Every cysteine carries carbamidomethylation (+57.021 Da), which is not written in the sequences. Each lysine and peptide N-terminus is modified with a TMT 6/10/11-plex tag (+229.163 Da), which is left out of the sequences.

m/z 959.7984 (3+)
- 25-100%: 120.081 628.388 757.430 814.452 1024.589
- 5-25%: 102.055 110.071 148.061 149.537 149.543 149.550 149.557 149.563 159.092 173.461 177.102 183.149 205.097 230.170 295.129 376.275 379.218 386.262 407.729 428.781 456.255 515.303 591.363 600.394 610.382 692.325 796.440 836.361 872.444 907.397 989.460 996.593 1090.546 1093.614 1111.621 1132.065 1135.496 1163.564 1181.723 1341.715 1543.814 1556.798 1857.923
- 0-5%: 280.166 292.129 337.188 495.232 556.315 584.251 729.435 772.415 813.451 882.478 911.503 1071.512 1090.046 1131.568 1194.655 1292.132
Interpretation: GVEIEGPLSTETNWDIAHM[+15.9949]ISGFE (prob. 99%)
Mods: oxidation on M19
Error: -0.3 ppm
Bond coverage: 17 of 23
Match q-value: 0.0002
Measured neutral mass: 2876.373 Da
Identified fragments:
| m/z | ion |
|---|---|
| 148.061 | y1 |
| 295.129 | y2 |
| 836.361 | y7 |
| 907.397 | y8 |
| 386.262 | b2 |
| 515.303 | b3 |
| 628.388 | b4 |
| 757.430 | b5 |
| 814.452 | b6 |
| 911.503 | b7 |
| 1024.589 | b8 |
| 1111.621 | b9 |
| 1341.715 | b11 |
| 1556.798 | b13 |
| 1857.923 | b15 |
| 1090.046 | b18++ |
| 1163.564 | b19++ |
| 1292.132 | b22++ |
| 1071.512 | y10-CH4SO |
| 610.382 | b4-H2O |
| 796.440 | b6-H2O |
| 1093.614 | b9-H2O |
| 1194.655 | b10-H2O |
| 600.394 | a4 |
| 729.435 | a5 |
| 996.593 | a8 |
| 177.102 | internal GF-CO |
| 205.097 | internal GF |
| 292.129 | internal SGF |
| 102.055 | Imm-E |
| 110.071 | Imm-H |
| 120.081 | Imm-F |
| 159.092 | Imm-W |
| 230.170 | intact tag |
| 1090.546 | b18++ 13C |

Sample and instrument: The origin of the sample is Homo sapiens. The sample: material: sperm from semen; clinical group: normal. The proteins had been digested by trypsin. MS/MS on Orbitrap Fusion, fragmentation by HCD.